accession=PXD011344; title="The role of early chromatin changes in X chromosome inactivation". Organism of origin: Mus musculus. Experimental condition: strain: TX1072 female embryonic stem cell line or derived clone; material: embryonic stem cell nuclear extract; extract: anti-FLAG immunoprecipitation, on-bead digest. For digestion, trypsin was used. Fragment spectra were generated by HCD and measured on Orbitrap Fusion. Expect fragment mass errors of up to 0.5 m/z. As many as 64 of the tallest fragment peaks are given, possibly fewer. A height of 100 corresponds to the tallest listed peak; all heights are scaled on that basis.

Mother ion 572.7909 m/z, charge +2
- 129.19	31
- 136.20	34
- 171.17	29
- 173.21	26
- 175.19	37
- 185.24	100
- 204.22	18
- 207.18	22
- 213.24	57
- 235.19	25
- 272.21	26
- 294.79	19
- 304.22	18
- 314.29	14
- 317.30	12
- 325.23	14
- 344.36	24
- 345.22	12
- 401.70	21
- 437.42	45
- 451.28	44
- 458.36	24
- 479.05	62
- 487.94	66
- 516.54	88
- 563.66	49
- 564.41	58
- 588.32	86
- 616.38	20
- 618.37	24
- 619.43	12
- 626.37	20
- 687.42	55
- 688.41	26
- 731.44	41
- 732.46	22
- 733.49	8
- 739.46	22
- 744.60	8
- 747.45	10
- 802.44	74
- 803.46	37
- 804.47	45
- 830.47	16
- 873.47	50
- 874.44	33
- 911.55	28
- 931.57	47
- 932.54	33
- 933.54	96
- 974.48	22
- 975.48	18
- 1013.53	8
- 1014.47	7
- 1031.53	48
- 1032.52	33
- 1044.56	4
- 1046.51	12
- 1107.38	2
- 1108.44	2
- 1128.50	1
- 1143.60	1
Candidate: DRPFVEEPR
Assignment confidence: 0.90
Modifications: none
Chemical formula: C50H77N15O16
Precursor error: -0.0 ppm
Bond coverage: 3 of 8
Protein's organism: Mus musculus
Observed mass: 1143.567 Da
Residues whose order the peaks leave open: D1-R2, P3-E6, E7-P8
Annotated peaks:
175.19: y1
272.21: b2 or y2
437.42: y7 2+ or b7 2+
563.66: precursor-H2O 2+
744.60: b6
873.47: y7
874.44: y7 isotope